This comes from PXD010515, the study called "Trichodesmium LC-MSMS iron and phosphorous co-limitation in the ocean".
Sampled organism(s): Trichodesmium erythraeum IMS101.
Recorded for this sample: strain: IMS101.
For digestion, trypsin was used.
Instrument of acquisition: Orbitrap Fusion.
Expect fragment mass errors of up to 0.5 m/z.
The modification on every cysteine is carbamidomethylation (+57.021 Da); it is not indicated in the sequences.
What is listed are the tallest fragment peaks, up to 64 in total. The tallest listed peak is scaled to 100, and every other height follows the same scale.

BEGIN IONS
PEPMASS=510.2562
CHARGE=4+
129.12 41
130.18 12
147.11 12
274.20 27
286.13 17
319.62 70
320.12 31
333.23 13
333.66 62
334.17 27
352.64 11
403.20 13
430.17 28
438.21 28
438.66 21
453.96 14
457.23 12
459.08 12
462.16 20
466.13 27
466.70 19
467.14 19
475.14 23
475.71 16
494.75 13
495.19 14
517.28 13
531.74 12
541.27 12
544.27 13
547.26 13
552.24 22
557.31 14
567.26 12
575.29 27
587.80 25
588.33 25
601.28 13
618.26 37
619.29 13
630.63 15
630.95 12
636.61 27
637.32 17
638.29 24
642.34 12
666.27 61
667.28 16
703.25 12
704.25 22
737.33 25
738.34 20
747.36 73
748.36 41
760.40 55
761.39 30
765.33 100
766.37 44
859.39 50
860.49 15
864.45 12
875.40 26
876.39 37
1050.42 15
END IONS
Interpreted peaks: y_1+ 147.11, y_4+ 462.16, y_5+ 575.29, y_6+ 703.25, y_7+ 760.40, y_8+ 859.39, y_19+++ 636.61, y_1-H2O+ 129.12, b_6-H2O+ 567.26, b_11-H2O++ 531.74, y_3+ or b_4+ 333.23, b_5-H2O+ or y_8++ 430.17, y_5-H2O+ or a_6+ 557.31, y_7+ iso1 761.39, y_8+ iso1 860.49
Top hit: MSGGDHLHSGTVVGKLEGEK (very high)
Calculated monoisotopic mass: 2036.9949 Da
Explained intensity: 23%
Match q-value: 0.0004
Observed mass: 2036.996 Da
Order not fixed by the main ion series: S2-V12, E17-E19